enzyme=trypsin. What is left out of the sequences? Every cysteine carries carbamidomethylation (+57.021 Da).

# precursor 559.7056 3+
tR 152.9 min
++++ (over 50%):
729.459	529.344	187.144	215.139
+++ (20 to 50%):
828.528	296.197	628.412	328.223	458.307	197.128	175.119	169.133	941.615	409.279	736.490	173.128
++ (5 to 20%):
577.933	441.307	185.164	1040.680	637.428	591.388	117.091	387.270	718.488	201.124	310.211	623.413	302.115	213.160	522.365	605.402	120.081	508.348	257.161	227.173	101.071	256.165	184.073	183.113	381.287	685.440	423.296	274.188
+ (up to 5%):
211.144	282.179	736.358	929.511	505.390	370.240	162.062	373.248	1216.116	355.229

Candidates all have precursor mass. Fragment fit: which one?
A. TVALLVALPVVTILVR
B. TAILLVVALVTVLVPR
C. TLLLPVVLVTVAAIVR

The peptide is TLLLPVVLVTVAAIVR (C). Matched b and y ions per candidate: 4 for A, 1 for B and 15 for C.

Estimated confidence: confident, 99%
What each peak is: 175.12 (y1 +R), 274.19 (y2 +V), 387.27 (y3 +I), 458.31 (y4 +A), 529.34 (y5 +A), 628.41 (y6 +V), 729.46 (y7 +T), 828.53 (y8 +V), 941.62 (y9 +L), 1040.68 (y10 +V), 215.14 (b2 +TL), 328.22 (b3 +L), 441.31 (b4 +L), 637.43 (b6 +PV), 736.49 (b7 +V), 257.16 (y2-NH3), 370.24 (y3-NH3), 197.13 (b2-H2O), 310.21 (b3-H2O), 423.30 (b4-H2O), 718.49 (b7-H2O), 187.14 (a2), 173.13 (int. VT-CO), 183.11 (int. VT-H2O), 185.16 (int. VL-CO), 201.12 (int. VT), 211.14 (int. LP), 213.16 (int. VL), 227.17 (int. LL), 256.17 (int. AAI), 296.20 (int. PVV), 409.28 (int. LPVV), 508.35 (int. PVVLV)